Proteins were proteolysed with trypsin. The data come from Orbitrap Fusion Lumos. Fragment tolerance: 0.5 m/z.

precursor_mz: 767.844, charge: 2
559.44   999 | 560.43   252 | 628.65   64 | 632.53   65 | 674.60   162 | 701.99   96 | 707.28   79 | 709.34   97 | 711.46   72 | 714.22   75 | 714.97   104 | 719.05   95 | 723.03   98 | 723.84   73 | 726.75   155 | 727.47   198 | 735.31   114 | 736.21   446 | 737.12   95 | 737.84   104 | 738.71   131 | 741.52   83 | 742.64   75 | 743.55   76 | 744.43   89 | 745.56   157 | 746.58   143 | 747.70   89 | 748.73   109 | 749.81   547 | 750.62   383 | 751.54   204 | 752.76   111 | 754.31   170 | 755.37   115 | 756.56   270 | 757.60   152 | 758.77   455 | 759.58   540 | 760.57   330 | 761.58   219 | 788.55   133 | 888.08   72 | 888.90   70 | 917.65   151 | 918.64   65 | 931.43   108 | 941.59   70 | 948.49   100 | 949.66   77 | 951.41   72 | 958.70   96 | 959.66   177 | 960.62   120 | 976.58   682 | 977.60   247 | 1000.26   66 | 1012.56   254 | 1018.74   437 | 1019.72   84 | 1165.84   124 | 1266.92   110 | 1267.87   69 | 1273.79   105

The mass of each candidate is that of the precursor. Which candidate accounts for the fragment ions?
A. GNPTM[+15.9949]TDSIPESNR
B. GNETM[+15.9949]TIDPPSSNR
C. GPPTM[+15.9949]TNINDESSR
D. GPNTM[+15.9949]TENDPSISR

D
Ion matches (b and y): 5 for A, 1 for B, 3 for C and 10 for D.

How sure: 99%
Assignments:
m/z 559.44: y5
m/z 674.60: y6
m/z 788.55: y7
m/z 917.65: y8
m/z 1018.74: y9
m/z 1165.84: y10
m/z 976.58: b9
m/z 1273.79: b12
m/z 758.77: precursor-H2O++
m/z 560.43: y5 iso1
m/z 918.64: y8 iso1
m/z 977.60: b9 iso1
m/z 1019.72: y9 iso1